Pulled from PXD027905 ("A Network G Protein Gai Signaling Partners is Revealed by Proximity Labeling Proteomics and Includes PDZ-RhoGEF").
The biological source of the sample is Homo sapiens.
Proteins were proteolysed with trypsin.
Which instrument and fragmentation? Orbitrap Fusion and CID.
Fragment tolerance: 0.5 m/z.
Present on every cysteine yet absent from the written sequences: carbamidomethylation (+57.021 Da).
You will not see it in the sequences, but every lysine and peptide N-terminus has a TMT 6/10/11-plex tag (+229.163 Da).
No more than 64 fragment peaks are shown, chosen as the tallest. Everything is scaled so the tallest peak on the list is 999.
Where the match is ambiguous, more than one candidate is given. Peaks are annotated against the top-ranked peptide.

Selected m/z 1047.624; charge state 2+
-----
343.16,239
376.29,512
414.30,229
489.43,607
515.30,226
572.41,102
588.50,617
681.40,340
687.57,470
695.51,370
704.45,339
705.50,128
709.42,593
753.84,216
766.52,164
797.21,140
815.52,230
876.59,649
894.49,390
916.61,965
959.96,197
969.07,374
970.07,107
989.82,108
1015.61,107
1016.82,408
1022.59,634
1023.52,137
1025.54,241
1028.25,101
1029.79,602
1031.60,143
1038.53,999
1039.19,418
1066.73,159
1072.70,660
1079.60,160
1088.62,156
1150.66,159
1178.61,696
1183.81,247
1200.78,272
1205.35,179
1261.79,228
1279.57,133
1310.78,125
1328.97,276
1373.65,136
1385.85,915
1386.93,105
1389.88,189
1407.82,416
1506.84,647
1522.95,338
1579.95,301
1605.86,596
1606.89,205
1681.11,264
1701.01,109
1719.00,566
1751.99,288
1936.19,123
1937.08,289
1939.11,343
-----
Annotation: 376.29 [y1]; 489.43 [y2]; 588.50 [y3]; 687.57 [y4]; 815.52 [y5]; 916.61 [y6]; 1015.61 [y7]; 1072.70 [y8]; 1200.78 [y9]; 1328.97 [y10]; 1385.85 [y11]; 1522.95 [y12]; 1579.95 [y13]; 1681.11 [y14]; 1751.99 [y15]; 343.16 [b1]; 414.30 [b2]; 515.30 [b3]; 572.41 [b4]; 709.42 [b5]; 766.52 [b6]; 894.49 [b7]; 1022.59 [b8]; 1079.60 [b9]; 1178.61 [b10]; 1279.57 [b11]; 1407.82 [b12]; 704.45 [b12(2+)]; 1506.84 [b13]; 1605.86 [b14]; 1719.00 [b15]; 1183.81 [y9-NH3]; 1310.78 [y10-H2O]; 1261.79 [b11-H2O]; 1701.01 [b15-H2O]; 681.40 [a5]; 1150.66 [a10]; 876.59 [y15(2+) or b7-H2O]; 1038.53 [p-H2O(2+)]; 1023.52 [b8 M+1]; 1386.93 [y11 M+1]; 1606.89 [b14 M+1]
Top hit: IATGHGQQGVTQVVLK
Confidence: secure
Runners-up: none close
Molecular formula: C87[13C]8H162N24[15N]2O26; Calculated monoisotopic mass: 2093.2363 Da; Intensity explained: 76%; Bond coverage: 15 of 15; Neutral mass: 2093.233 Da